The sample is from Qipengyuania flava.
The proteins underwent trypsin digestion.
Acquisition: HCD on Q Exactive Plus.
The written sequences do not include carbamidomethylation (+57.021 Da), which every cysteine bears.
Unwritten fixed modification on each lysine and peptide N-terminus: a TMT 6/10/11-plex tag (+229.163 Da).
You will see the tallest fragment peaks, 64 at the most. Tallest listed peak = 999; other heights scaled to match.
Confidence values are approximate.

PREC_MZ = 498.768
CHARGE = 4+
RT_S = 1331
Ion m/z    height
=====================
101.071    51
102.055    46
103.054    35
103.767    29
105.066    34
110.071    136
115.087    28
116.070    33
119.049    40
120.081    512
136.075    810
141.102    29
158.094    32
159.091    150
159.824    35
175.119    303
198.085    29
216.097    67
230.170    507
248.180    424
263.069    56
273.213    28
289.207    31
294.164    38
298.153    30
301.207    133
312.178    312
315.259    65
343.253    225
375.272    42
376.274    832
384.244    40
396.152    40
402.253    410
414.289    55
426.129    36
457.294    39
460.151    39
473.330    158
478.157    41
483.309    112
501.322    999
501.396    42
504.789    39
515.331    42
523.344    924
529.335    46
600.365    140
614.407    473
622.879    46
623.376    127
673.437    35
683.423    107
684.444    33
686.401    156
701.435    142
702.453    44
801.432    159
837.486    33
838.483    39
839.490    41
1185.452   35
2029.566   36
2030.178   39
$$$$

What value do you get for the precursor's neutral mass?
M = (m/z − 1.00728) × 4 = 1991.043 Da.

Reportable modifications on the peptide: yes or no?
Yes (oxidation on M10).

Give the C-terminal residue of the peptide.
K (lysine).

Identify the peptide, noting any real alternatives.
ATVLSQGGTM[Oxidation]DYFK
Estimated confidence: very high

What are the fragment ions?
101.071,immonium Q
120.081,immonium F
136.075,immonium Y
198.085,internal-SQ-H2O
216.097,internal-SQ
230.170,tag ion
263.069,internal-M[Oxidation]D
273.213,a1
301.207,b1
376.274,y1
384.244,b2-H2O
402.253,b2
426.129,internal-M[Oxidation]DY
473.330,a3
483.309,b3-H2O
501.322,b3
523.344,y2
614.407,b4
673.437,a5
683.423,b5-H2O
686.401,y3
701.435,b5
801.432,y4

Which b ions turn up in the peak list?
b1, b2, b3, b4 and b5.

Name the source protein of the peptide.
Dipeptidyl carboxypeptidase II (dcp, A0A3T1CK45), residues 691 to 704; it is shared, with other genes numbering 1.

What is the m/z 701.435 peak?
The m/z 701.435 peak is b5, meaning the first 5 residues (ATVLS), charge 1+.

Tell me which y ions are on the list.
y1, y2, y3 and y4.